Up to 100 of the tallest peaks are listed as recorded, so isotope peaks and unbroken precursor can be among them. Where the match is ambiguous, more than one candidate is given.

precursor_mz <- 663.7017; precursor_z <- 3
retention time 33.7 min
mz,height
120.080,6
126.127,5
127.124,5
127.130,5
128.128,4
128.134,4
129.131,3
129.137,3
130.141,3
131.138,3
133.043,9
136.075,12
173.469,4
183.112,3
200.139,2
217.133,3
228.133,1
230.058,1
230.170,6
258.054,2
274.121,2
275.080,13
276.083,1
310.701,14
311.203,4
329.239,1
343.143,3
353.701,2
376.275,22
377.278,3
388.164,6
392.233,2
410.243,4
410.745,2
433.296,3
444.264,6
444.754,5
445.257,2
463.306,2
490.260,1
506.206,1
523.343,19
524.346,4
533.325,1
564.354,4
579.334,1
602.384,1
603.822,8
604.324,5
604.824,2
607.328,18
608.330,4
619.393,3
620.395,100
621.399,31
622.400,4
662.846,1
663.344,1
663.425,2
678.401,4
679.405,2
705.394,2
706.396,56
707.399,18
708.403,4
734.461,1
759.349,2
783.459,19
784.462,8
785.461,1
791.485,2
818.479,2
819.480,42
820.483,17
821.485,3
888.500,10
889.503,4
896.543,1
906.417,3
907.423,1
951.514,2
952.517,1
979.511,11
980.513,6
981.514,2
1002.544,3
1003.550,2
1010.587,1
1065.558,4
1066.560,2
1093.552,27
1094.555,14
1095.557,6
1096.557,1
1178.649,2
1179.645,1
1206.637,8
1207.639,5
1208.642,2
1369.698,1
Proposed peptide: [TMT6plex]-VDYVIC[Carbamidomethyl]NLYPFK[TMT6plex] (99%)
PTMs: a TMT 6/10/11-plex tag on the N-terminus, carbamidomethylation on C6 and a TMT 6/10/11-plex tag on K12 | Formula: C89[13C]8H147N17[15N]2O23S | Calculated monoisotopic mass: 1988.0847 Da | Precursor error: -0.7 ppm | Share of listed intensity explained: 86% | Bond coverage: 11 of 11
Explained peaks: 120.080 [imm. F], 126.127 [reporter], 127.124 [reporter], 127.130 [reporter], 128.128 [reporter], 128.134 [reporter], 129.131 [reporter], 129.137 [reporter], 130.141 [reporter], 131.138 [reporter], 133.043 [imm. C(cam)], 136.075 [imm. Y], 200.139 [int. NL-CO], 228.133 [int. NL], 230.170 [cleaved tag], 274.121 [int. IC[Carbamidomethyl]], 275.080 [int. C[Carbamidomethyl]N], 276.083 [int. C[Carbamidomethyl]N isotope], 310.701 [y3++], 311.203 [y3++ isotope], 329.239 [b1], 376.275 [y1], 377.278 [y1 isotope], 388.164 [int. IC[Carbamidomethyl]N], 392.233 [y4++], 444.264 [b2], 523.343 [y2], 524.346 [y2 isotope], 579.334 [a3], 602.384 [y3-H2O], 607.328 [b3], 608.330 [b3 isotope], 620.395 [y3], 621.399 [y3 isotope], 622.400 [y3 2nd isotope], 678.401 [a4], 679.405 [a4 isotope], 706.396 [b4], 707.399 [b4 isotope], 708.403 [b4 2nd isotope], 783.459 [y4], 784.462 [y4 isotope], 785.461 [y4 2nd isotope], 791.485 [a5], 819.480 [b5], 820.483 [b5 isotope], 821.485 [b5 2nd isotope], 896.543 [y5], 951.514 [a6], 952.517 [a6 isotope], 979.511 [b6], 980.513 [b6 isotope], 981.514 [b6 2nd isotope], 1010.587 [y6], 1065.558 [a7], 1066.560 [a7 isotope], 1093.552 [b7], 1094.555 [b7 isotope], 1095.557 [b7 2nd isotope], 1096.557 [b7 3rd isotope], 1178.649 [a8], 1179.645 [a8 isotope], 1206.637 [b8], 1207.639 [b8 isotope], 1208.642 [b8 2nd isotope], 1369.698 [b9]

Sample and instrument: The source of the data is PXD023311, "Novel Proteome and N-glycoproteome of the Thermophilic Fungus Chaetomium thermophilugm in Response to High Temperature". Sample source (organism): Thermochaetoides thermophila. The study asks how the thermophilic fungus Chaetomium thermophilum adapts to high temperature. Mycelia grown for 3 days at the minimum, optimum and maximum growth temperatures (30, 50 and 55 °C) were compared by TMT-labelled quantitative proteomics and HILIC-enriched N-glycoproteomics. The sample: strain: CGMCC 3.17990; material: mycelium; medium: CCM medium; time: 3 days growth; temperature: 30, 50 and 55 °C mixed in one TMT set; fraction: 9. The digesting enzyme was trypsin. Setup: Q Exactive Plus, HCD.